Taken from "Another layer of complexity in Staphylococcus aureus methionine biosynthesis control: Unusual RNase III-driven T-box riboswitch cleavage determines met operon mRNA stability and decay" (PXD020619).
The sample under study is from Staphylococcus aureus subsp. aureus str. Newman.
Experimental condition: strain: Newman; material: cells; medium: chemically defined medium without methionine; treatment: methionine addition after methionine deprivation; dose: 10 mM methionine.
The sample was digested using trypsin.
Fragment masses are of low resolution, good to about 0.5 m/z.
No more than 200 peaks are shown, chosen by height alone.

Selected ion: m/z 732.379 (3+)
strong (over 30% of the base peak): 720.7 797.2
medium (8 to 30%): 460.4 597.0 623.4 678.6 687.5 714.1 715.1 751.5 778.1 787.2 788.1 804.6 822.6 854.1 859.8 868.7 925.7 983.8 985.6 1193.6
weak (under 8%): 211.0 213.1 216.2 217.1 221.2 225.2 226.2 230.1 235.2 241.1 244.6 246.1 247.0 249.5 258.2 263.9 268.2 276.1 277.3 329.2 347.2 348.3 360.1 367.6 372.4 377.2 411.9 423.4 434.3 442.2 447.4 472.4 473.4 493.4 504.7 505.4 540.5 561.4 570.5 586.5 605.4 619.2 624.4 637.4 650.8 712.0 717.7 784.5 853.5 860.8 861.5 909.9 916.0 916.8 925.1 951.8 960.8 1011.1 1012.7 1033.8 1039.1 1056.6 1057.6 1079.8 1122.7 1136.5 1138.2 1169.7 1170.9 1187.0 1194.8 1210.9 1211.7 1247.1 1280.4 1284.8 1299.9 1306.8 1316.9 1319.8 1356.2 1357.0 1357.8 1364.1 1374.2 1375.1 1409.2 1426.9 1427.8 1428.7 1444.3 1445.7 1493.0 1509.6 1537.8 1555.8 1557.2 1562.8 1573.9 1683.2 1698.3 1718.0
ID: QTFLLGGGHDIAYAQYLATR
Confidence: 0.99
Mods: none
Elemental formula: C100H151N27O29
Theoretical neutral mass: 2194.1171 Da
Backbone bonds with an ion: 14 of 19
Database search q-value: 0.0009
Source protein: Formimidoylglutamase (hutG, A6QJH5)
Position in protein: 122-141
Organism: Staphylococcus aureus
Precursor neutral mass: 2194.115 Da
Order not shown by the fragments: Q1-T2, F3-L4, G6-H9
Peak identities: y2+ (276.1); y3+ (347.2); y4+ (460.4); y5+ (623.4); y6+ (751.5); y7+ (822.6); y7++ (411.9); y8+ (985.6); y8++ (493.4); y9+ (1056.6); y10+ (1169.7); y11+ (1284.8); y15++ (797.2); y16++ (853.5); y18++ (983.8); b11++ (570.5); b13++ (687.5); b15++ (787.2); b16++ (868.7); b17++ (925.1); b18++ (960.8); b19++ (1011.1); y3-H2O+ (329.2); y5-H2O+ (605.4); b4-H2O+ (472.4); b4-NH3+ (473.4); b11-H2O++ (561.4); b12-H2O++ (597.0); b13-H2O++ (678.6); b14-H2O++ (714.1); b15-H2O++ (778.1); b17-H2O++ (916.0); b16-H2O++ or b16-NH3++ (859.8); y5+ isotope (624.4); y9+ isotope (1057.6)